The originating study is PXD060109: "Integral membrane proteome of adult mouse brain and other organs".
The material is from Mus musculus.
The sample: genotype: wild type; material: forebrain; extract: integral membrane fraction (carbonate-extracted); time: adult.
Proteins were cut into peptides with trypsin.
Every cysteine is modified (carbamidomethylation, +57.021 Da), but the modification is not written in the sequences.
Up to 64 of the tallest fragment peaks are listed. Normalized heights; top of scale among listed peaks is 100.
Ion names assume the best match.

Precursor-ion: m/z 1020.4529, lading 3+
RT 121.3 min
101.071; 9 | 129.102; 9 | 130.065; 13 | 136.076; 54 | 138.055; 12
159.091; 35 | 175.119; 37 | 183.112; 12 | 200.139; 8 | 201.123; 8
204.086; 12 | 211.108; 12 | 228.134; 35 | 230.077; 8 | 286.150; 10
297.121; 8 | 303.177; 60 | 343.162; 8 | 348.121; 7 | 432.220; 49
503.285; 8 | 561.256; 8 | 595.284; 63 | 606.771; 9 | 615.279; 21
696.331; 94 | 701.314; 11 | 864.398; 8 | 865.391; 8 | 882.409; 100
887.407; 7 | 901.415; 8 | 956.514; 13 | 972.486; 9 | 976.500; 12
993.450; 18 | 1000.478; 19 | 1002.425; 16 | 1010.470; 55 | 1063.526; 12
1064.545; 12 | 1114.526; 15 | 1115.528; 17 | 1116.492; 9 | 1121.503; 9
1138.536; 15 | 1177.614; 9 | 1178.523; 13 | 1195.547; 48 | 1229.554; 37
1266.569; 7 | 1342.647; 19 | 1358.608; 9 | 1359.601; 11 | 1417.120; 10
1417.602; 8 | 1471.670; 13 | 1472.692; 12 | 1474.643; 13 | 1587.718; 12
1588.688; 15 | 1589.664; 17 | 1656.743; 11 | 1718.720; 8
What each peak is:
175.119: y1+
303.177: y2+
432.220: y3+
595.284: y4+
696.331: y5+
882.409: y6+
1010.470: y7+
1138.536: y8+
1195.547: y9+
1358.608: y10+
228.134: b2+
901.415: b7+
1000.478: b8+
1114.526: b9+
1229.554: b10+
615.279: b10++
1342.647: b11+
1471.670: b12+
286.150: y2-NH3+
864.398: y6-H2O+
865.391: y6-NH3+
993.450: y7-NH3+
1121.503: y8-NH3+
561.256: y8-NH3++
1178.523: y9-NH3+
211.108: b2-NH3+
606.771: b10-NH3++
200.139: a2+
972.486: a8+
183.112: internal TV-H2O
201.123: internal TV
230.077: internal ND
343.162: internal NDL
101.071: immonium Q
136.076: immonium Y
159.091: immonium W
1115.528: b9+ isotope
1359.601: y10+ isotope
Potential peptides:
1. LNWDDRTVNDLEDS[+27.9949]YGQQWTYEQR, probability 85%
2. other, probability 15%
Precursor mass error: +1.3 ppm; Cleavages seen: 17 of 23; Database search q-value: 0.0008; Protein match: Sodium/potassium-transporting ATPase subunit alpha-3 (Atp1a3, Q6PIC6); Species: Mus musculus; Neutral mass: 3058.337 Da; Order not fixed by the main ion series: L1-N2, W3-T7, D13-S14